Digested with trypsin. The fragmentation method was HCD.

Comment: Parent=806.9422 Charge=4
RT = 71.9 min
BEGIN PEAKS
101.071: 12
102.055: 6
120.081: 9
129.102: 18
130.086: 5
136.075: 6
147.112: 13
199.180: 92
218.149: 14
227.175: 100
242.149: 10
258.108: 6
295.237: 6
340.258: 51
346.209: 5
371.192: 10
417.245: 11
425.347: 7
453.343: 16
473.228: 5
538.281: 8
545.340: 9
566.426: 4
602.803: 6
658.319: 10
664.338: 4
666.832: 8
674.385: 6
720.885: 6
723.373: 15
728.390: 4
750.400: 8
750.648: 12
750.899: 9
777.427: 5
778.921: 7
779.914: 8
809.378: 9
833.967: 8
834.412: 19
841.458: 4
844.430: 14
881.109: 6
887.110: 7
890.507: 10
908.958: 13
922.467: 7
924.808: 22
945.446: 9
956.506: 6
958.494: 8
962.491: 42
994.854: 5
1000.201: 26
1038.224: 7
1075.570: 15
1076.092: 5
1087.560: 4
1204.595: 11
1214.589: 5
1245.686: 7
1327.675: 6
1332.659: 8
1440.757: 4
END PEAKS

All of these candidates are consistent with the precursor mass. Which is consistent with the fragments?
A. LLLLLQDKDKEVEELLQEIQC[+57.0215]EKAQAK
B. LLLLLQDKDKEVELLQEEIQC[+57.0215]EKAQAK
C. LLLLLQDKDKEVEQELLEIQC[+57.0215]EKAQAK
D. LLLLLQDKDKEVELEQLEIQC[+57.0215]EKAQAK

It's A: LLLLLQDKDKEVEELLQEIQC[+57.0215]EKAQAK.

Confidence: almost certain, 99%
Interpreted peaks: imm. Q at 101.071, imm. E at 102.055, y1-H2O at 129.102, y1-NH3 at 130.086, y1 at 147.112, a2 at 199.180, y2 at 218.149, b2 at 227.175, internal LQ at 242.149, internal QE at 258.108, b3 at 340.258, y3 at 346.209, internal LQE at 371.192, y4 at 417.245, a4 at 425.347, b4 at 453.343, y8-NH3 2+ at 473.228, y9 2+ at 538.281, y5 at 545.340, b5 at 566.426, y10 2+ at 602.803, y11-NH3 2+ at 658.319, y11 2+ at 666.832, y6 at 674.385, y12 2+ at 723.373, y25 4+ at 750.400, y25 4+ M+1 at 750.648, y25 4+ M+2 at 750.899, y13 2+ at 779.914, b14 2+ at 833.967, y7 at 834.412, y14 2+ at 844.430, y22 3+ at 887.110, b15 2+ at 890.507, y15 2+ at 908.958, y23 3+ at 924.808, y8-NH3 at 945.446, y16 2+ at 958.494, y25 3+ at 1000.201, y10 at 1204.595, y11 at 1332.659